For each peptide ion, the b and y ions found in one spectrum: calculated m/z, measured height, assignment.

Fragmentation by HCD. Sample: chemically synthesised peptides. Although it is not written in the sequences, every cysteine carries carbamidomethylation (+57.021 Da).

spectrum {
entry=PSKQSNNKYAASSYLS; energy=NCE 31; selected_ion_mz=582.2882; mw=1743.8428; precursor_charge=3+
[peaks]
1363.660   3 (b13)
1189.596   4 (b11)
1118.559   4 (b10)
1047.522   4 (b9)
884.458   6 (b8)
820.407   9 (b15 2+)
763.865   100 (b14 2+)
756.363   12 (b7)
698.336   7 (y7)
682.334   100 (b13 2+)
642.321   9 (b6)
638.818   22 (b12 2+)
627.298   1 (y6)
609.293   3 (y11 2+)
595.302   27 (b11 2+)
559.783   15 (b10 2+)
528.278   4 (b5)
524.265   9 (b9 2+)
442.733   6 (b8 2+)
441.246   10 (b4)
313.187   12 (b3)
219.134   51 (y2)
185.092   7 (b2)
157.097   6 (b3 2+)
106.050   43 (y1)
}

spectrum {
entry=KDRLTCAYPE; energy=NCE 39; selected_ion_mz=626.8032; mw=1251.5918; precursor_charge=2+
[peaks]
1009.477   4 (y8)
1008.493   10 (b8)
845.430   13 (b7)
774.393   2 (b6)
614.362   2 (b5)
423.219   4 (b7 2+)
408.177   2 (y3)
400.230   3 (b3)
387.700   2 (b6 2+)
245.113   100 (y2)
148.060   3 (y1)
}

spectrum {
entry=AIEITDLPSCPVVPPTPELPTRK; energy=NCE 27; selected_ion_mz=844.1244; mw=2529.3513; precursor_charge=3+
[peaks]
1430.837   8 (y13)
1395.719   4 (b13)
1296.650   2 (b12)
1234.715   5 (y11)
1173.622   28 (y21 2+)
1135.647   86 (y10)
1109.101   22 (y20 2+)
1100.529   5 (b10)
1052.559   59 (y19 2+)
1038.594   7 (y9)
1002.035   25 (y18 2+)
944.522   23 (y17 2+)
887.980   86 (y16 2+)
840.494   9 (y7)
839.453   3 (y15 2+)
795.937   3 (y14 2+)
756.414   13 (b7)
715.922   4 (y13 2+)
643.330   18 (b6)
617.861   4 (y11 2+)
614.398   3 (y5)
568.327   100 (y10 2+)
528.303   7 (b5)
519.801   3 (y9 2+)
501.314   7 (y4)
427.255   13 (b4)
420.751   6 (y7 2+)
314.171   52 (b3)
185.128   35 (b2)
}

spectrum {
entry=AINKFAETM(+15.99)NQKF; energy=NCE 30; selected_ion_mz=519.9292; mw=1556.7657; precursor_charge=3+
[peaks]
1264.599   2 (b11)
1131.514   24 (y9)
984.445   20 (y8)
913.408   14 (y7)
875.462   5 (b8)
784.366   29 (y6)
774.414   16 (b7)
743.872   10 (y12 2+)
687.330   100 (y11 2+)
683.318   24 (y5)
645.372   18 (b6)
630.308   17 (y10 2+)
574.335   12 (b5)
568.774   3 (b10 2+)
536.283   30 (y4)
427.266   7 (b4)
422.240   5 (y3)
392.687   14 (y6 2+)
387.711   3 (b7 2+)
342.163   5 (y5 2+)
299.171   7 (b3)
294.181   32 (y2)
185.128   93 (b2)
166.086   50 (y1)
}

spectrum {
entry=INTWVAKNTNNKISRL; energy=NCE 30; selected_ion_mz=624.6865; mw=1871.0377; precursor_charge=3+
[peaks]
1258.723   9 (y11)
1187.686   5 (y10)
1059.591   17 (y9)
945.548   6 (y8)
879.984   55 (y15 2+)
870.979   9 (b15 2+)
822.963   100 (y14 2+)
772.439   70 (y13 2+)
730.457   9 (y6)
679.399   98 (y12 2+)
629.865   86 (y11 2+)
616.414   11 (y5)
614.330   5 (b5)
594.346   27 (y10 2+)
530.299   14 (y9 2+)
488.319   24 (y4)
473.277   5 (y8 2+)
375.235   15 (y3)
365.732   5 (y6 2+)
329.182   39 (b3)
308.711   2 (y5 2+)
228.134   58 (b2)
132.102   11 (y1)
}

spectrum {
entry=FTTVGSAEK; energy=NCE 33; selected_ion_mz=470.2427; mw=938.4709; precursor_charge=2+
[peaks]
792.410   34 (y8)
691.362   100 (y7)
590.314   50 (y6)
491.246   100 (y5)
434.225   17 (y4)
347.193   19 (y3)
295.661   3 (y6 2+)
276.155   18 (y2)
249.123   20 (b2)
147.113   20 (y1)
}

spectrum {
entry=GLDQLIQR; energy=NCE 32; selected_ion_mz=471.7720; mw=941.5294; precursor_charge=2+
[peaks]
772.431   100 (y6)
657.404   44 (y5)
529.346   80 (y4)
527.282   4 (b5)
416.262   87 (y3)
414.198   8 (b4)
386.719   1 (y6 2+)
329.206   1 (y5 2+)
303.178   47 (y2)
286.140   22 (b3)
175.119   29 (y1)
171.113   39 (b2)
}